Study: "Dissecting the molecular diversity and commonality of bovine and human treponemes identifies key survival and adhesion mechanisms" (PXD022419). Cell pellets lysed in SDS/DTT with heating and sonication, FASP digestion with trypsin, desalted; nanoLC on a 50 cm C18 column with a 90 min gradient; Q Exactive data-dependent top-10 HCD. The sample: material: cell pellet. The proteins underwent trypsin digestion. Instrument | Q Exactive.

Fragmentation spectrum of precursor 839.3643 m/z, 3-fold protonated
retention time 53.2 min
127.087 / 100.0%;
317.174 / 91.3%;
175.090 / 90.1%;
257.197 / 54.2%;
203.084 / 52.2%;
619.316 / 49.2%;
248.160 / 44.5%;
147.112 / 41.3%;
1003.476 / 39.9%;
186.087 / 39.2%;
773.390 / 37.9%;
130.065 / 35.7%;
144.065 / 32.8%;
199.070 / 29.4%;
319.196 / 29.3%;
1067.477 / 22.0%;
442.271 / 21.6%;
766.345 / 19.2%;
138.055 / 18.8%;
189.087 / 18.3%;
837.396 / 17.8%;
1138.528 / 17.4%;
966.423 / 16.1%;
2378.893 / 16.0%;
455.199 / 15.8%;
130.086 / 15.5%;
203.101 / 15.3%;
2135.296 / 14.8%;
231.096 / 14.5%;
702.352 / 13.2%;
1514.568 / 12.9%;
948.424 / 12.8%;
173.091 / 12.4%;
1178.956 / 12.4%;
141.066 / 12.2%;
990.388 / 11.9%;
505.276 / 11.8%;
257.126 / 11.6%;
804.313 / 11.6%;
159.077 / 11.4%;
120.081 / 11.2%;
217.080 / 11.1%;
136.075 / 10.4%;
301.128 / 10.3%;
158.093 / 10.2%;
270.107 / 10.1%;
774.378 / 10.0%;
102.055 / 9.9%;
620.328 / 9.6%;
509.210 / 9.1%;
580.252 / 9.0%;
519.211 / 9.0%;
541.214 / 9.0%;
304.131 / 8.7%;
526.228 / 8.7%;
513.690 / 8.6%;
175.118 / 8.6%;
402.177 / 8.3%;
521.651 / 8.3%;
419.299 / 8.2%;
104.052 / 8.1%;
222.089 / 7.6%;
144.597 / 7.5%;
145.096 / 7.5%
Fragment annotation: 102.055 [imm E], 104.052 [imm M], 130.086 [y1-NH3+], 147.112 [y1+], 175.090 [a2+], 203.084 [b2+], 248.160 [y2+], 301.128 [GGW internal], 304.131 [b3+], 319.196 [y3+], 402.177 [TWN internal], 505.276 [y4+], 619.316 [y6+], 702.352 [y7-CH4SO+], 766.345 [y7+], 773.390 [y8-CH4SO+], 804.313 [b9-H2O+], 837.396 [y8+], 948.424 [y9-H2O+], 966.423 [y9+], 990.388 [b10-H2O+], 1003.476 [y10-CH4SO+], 1067.477 [y10+]
Best hit: AMTGTDGSTWNANAATEAM(ox)GGWATK
Est. probability: 0.99
Modified residues: oxidation on M19
Molecular formula: C104H158N30O39S2
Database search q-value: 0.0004